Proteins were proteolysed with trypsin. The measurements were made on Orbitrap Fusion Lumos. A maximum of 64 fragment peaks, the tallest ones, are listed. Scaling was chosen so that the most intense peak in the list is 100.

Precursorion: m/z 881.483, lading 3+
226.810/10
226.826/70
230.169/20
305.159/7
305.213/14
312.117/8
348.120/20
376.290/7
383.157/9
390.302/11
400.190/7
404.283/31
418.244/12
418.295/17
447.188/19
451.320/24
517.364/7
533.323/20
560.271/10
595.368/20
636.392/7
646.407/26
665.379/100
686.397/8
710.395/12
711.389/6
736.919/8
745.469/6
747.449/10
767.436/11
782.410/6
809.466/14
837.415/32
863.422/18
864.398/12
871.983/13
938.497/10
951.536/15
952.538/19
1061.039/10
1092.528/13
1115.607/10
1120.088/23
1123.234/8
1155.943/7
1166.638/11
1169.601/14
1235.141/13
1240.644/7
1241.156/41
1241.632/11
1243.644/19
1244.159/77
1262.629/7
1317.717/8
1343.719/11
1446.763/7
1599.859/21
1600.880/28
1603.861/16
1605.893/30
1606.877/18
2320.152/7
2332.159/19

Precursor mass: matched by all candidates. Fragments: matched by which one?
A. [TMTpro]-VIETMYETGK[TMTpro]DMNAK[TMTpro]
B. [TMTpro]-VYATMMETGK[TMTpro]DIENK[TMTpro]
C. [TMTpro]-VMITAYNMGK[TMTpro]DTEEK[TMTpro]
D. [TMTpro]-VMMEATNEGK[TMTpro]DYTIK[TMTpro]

A ([TMTpro]-VIETMYETGK[TMTpro]DMNAK[TMTpro]).

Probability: 99%
Peaks accounted for: 451.32: y1 +K[TMTpro] | 636.39: y3 +NA | 767.44: y4 +M | 686.40: y7(2+) +GK[TMTpro]D | 736.92: y8(2+) +T | 1120.09: y14(2+) | 404.28: b1 +[TMTpro]-V | 517.36: b2 +I | 646.41: b3 +E | 747.45: b4 +T | 938.50: b11(2+) | 1061.04: b13(2+) +MN | 871.98: b10-18(2+) | 376.29: a1 | 305.21: cleaved tag
Apparently also in the isolation window: [TMTpro]-IDIYAAVDSGK[TMTpro] (2+, m/z 880.51): 533.32: b2 | 595.37: y3 | 710.40: y4 | 809.47: b4 | 951.54: b6